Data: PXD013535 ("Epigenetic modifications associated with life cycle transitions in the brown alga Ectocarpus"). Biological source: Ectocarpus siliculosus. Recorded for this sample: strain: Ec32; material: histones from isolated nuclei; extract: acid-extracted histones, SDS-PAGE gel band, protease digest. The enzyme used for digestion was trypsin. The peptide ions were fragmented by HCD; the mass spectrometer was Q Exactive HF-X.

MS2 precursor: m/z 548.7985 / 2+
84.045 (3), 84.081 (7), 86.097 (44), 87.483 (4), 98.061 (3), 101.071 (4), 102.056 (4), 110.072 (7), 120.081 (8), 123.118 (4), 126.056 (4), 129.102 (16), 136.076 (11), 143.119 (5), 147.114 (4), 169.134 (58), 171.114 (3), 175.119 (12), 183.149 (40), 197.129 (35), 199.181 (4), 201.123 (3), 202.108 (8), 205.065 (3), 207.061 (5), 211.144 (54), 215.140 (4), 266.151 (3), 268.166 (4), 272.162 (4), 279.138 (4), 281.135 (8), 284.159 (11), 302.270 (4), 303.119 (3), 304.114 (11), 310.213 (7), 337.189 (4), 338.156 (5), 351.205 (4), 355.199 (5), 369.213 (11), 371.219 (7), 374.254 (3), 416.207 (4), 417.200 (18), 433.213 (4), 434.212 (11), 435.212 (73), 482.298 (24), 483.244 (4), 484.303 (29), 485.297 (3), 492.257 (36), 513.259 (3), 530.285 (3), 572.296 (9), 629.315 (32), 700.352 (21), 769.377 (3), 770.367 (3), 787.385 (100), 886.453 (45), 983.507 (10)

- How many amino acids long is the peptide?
  Number of residues: 10.

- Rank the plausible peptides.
  LPVSAGPNWR [0.99]

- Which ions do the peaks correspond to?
  86.097: imm L/I | 169.134: int. PV-CO | 175.119: y1 | 183.149: a2 | 197.129: int. PV | 211.144: b2 | 266.151: int. PVS-H2O | 284.159: int. PVS | 310.213: b3 | 355.199: int. PVSA | 492.257: y9++ | 572.296: y4 | 629.315: y5 | 700.352: y6 | 769.377: y7-H2O | 787.385: y7 | 886.453: y8 | 983.507: y9

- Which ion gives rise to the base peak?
  The ion y7 gives the peak at m/z 787.385; it corresponds to the last 7 residues (SAGPNWR), charge 1+.

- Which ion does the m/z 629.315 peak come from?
  The peak at m/z 629.315 is y5: the last 5 residues (GPNWR), charge 1+.

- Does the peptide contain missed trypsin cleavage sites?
  Zero.

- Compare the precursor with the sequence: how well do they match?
  The theoretical value, m/z 548.7985, yields a relative error of -0.1 ppm.